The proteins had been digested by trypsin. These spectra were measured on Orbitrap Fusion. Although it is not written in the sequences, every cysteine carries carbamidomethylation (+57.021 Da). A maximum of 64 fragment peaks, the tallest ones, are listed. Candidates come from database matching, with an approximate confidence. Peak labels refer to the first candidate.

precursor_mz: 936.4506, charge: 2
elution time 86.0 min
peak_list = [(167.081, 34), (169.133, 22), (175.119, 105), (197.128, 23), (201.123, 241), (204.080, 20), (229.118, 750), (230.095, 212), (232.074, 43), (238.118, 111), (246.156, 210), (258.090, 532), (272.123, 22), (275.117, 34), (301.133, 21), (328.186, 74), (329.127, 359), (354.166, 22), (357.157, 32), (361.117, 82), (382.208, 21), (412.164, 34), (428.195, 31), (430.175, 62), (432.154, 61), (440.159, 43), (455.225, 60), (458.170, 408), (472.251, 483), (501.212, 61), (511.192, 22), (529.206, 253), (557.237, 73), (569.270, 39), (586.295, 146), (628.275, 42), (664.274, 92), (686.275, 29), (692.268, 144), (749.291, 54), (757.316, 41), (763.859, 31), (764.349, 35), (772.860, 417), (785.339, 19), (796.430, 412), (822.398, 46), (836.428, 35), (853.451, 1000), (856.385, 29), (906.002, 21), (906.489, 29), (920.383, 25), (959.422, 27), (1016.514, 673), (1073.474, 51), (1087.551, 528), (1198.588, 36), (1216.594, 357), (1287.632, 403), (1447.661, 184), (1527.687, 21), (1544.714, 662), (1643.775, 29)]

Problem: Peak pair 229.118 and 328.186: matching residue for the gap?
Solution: The gap equals 99.068 and corresponds to valine (V), which has a residue mass of 99.068.

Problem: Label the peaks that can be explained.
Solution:
  175.119 y1 +R
  246.156 y2 +A
  472.251 y4 +PE
  586.295 y5 +N
  796.430 y7 +PL
  853.451 y8 +G
  1016.514 y9 +Y
  1087.551 y10 +A
  1216.594 y11 +E
  1287.632 y12 +A
  1447.661 y13 +C
  1544.714 y14 +P
  772.860 y14(2+)
  1643.775 y15 +V
  822.398 y15(2+)
  229.118 b2 +VE
  328.186 b3 +V
  856.385 b8
  455.225 y4-17
  569.270 y5-17
  836.428 y8-17
  1198.588 y11-18
  1527.687 y14-17
  763.859 y14-18(2+)
  764.349 y14-17(2+)
  201.123 a2
  169.133 internal-VP-28
  197.128 internal-VP
  204.080 internal-CA-28
  230.095 internal-PC-28
  232.074 internal-CA
  258.090 internal-PC
  272.123 internal-AEA
  329.127 internal-PCA
  357.157 internal-VPC
  361.117 internal-CAE
  382.208 internal-GPLN
  428.195 internal-VPCA
  432.154 internal-CAEA
  458.170 internal-PCAE
  529.206 internal-PCAEA
  692.268 internal-PCAEAY

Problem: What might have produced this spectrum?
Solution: VEVPCAEAYGPLNPEAR
Reliability: 99%
Also possible: none close

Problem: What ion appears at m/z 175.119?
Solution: The peak at m/z 175.119 is the ion y1, which here means the last residue (R), charge 1+.

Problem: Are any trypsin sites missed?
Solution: Missed cleavages: none.

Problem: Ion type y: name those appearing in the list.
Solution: y1, y2, y4, y5, y7, y8, y9, y10, y11, y12, y13, y14 and y15.